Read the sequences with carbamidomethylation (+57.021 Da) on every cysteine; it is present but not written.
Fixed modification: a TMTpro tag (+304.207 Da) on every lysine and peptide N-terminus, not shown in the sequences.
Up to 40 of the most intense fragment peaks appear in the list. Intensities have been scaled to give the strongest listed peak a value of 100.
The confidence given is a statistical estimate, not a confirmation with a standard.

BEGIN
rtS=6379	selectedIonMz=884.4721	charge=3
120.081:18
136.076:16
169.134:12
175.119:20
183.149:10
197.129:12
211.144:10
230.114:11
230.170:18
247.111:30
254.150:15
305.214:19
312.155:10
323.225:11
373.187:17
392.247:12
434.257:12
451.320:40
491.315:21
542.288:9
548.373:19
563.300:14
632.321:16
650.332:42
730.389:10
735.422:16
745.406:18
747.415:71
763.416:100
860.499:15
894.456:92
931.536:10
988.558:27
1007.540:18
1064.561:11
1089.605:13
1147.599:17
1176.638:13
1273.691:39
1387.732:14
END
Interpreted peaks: [(175.12, "y1"), (747.42, "y6"), (860.50, "y7"), (931.54, "y8"), (988.56, "y9"), (1089.61, "y10"), (1176.64, "y11"), (1273.69, "y12"), (1387.73, "y13"), (434.26, "b1"), (563.30, "b2"), (650.33, "b3"), (763.42, "b4"), (894.46, "b5"), (1007.54, "b6"), (1064.56, "b7"), (730.39, "y6-NH3"), (632.32, "b3-H2O"), (745.41, "b4-H2O"), (1147.60, "b8-H2O"), (735.42, "a4"), (183.15, "LP-CO internal"), (211.14, "LP internal"), (230.11, "TGA internal"), (373.19, "PFQ internal"), (120.08, "Imm-F"), (305.21, "whole tag")]
Putative peptide: EESLMLGTVNPSTGALPFQSLR
Confidence in the match: 0.99
Theoretical neutral mass: 2650.3961 Da | Precursor error: -0.6 ppm | Share of listed intensity explained: 75% | Bond coverage: 16 of 21 | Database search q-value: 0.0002 | Neutral mass: 2650.394 Da | Residues the ladder does not order: T8-V9, P17-L21

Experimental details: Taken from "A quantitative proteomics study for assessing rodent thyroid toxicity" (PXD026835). The biological material was derived from Rattus norvegicus. Sample conditions: strain: Wistar (RjHan:WI), male; material: liver; fraction: 1. The protein sample was treated with trypsin for digestion. The spectra come from Q Exactive HF, and fragmentation was by HCD.